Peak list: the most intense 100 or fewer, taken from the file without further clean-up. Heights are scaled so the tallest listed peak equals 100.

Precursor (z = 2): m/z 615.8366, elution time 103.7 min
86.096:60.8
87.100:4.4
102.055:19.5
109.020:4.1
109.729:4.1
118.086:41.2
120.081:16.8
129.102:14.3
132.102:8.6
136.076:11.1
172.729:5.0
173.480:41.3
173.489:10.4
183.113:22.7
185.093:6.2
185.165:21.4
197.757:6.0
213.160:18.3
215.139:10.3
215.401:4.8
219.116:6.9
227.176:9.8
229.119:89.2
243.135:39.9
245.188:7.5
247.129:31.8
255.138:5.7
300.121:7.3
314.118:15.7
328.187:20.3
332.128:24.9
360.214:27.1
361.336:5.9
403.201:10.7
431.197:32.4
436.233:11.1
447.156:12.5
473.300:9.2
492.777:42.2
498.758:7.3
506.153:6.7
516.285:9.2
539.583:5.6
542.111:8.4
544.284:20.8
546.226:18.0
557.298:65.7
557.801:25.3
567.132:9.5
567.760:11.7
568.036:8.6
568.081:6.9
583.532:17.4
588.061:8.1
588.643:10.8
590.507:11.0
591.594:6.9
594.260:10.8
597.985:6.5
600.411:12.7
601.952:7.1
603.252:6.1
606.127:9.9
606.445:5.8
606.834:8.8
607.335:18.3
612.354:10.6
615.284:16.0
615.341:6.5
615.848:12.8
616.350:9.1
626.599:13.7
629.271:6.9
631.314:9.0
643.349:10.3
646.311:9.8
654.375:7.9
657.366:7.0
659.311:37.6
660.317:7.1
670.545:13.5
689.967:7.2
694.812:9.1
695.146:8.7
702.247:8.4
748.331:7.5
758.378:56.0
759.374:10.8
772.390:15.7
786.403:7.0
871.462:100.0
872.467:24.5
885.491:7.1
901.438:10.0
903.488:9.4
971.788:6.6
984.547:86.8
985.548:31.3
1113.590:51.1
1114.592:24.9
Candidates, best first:
1. VLDPSM[+15.9949]VILEV, probability 99%
Monoisotopic mass: 1229.6577 Da; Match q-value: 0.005; Protein match: Anaphase-promoting complex subunit 2 (ANAPC2, Q9UJX6); Location: 409-419; Neutral mass: 1229.659 Da; Order taken from the database: V1-L2, P4-M6
Fragment ions:
y1 +V	118.086
y2 +E	247.129
y3 +L	360.214
y4 +I	473.300
y8	903.488
b2 +VL	213.160
b3 +D	328.187
b6 +PSM[+15.9949]	659.311
b7 +V	758.378
b8 +I	871.462
b9 +L	984.547
b10 +E	1113.590
y2-H2O	229.119
a2	185.165
a6	631.314
precursor-H2O 2+	606.834
int PS	185.093
int LE-CO	215.139
int IL	227.176
int LE	243.135
int DPS	300.121
int PSM[+15.9949]-H2O	314.118
int PSM[+15.9949]	332.128
int PSM[+15.9949]V	431.197
int DPSM[+15.9949]	447.156
int PSM[+15.9949]VI	544.284
int PSM[+15.9949]VIL	657.366
imm L/I	86.096
imm E	102.055
imm L/I 13C	87.100
b6 13C	660.317
b8 13C	872.467
b9 13C	985.548
b10 13C	1114.592

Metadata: Taxonomy: Homo sapiens. Sample conditions: run type: fraction series; strain: SK-N-MC expressing HLA-A*02:01; material: cells; health: Ewing sarcoma; treatment: interferon gamma; dose: 100 IU/mL; time: 24 h; extract: HLA class I peptides (bb7.2 immunoprecipitation); fraction: 1. Was there a digestion step? No, the peptides were measured without protease treatment. Instrument: Orbitrap Fusion, HCD.